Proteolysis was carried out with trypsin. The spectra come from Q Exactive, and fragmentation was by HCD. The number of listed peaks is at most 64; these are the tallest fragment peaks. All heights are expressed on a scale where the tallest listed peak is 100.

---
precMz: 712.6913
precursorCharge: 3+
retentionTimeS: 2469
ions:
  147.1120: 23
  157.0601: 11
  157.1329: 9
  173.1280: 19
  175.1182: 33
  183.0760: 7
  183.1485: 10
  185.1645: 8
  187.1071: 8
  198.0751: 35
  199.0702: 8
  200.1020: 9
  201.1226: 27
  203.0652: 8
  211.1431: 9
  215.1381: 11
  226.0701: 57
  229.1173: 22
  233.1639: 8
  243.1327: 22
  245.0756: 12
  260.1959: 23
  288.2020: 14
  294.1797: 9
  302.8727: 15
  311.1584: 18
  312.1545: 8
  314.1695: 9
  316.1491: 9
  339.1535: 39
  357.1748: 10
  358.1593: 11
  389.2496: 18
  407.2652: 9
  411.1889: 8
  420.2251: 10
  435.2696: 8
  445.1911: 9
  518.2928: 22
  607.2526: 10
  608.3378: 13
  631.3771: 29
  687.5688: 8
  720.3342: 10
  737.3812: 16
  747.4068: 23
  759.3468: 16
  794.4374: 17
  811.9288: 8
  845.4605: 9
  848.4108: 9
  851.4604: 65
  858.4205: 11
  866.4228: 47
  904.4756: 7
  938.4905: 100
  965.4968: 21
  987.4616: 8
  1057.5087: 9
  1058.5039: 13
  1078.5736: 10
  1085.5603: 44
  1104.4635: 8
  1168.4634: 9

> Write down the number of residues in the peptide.
Residues: 19.

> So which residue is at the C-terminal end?
It is lysine (K).

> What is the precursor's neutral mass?
Neutral mass = 3 × (m/z − 1.00728) = 2135.052 Da.

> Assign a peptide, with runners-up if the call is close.
KSDLEAN[Deamidated]VEALVEESNFLK (90%)

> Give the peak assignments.
866.4228 y7 | 260.1959 y2 | 147.1120 y1 | 965.4968 y8 | 759.3468 b7 | 737.3812 y6 | 608.3378 y5 | 1058.5039 b10 | 858.4205 b8 | 1078.5736 y9 | 848.4108 y7-18 | 407.2652 y3 | 987.4616 b9

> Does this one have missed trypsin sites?
No cut occurred after K1, so the count is 1.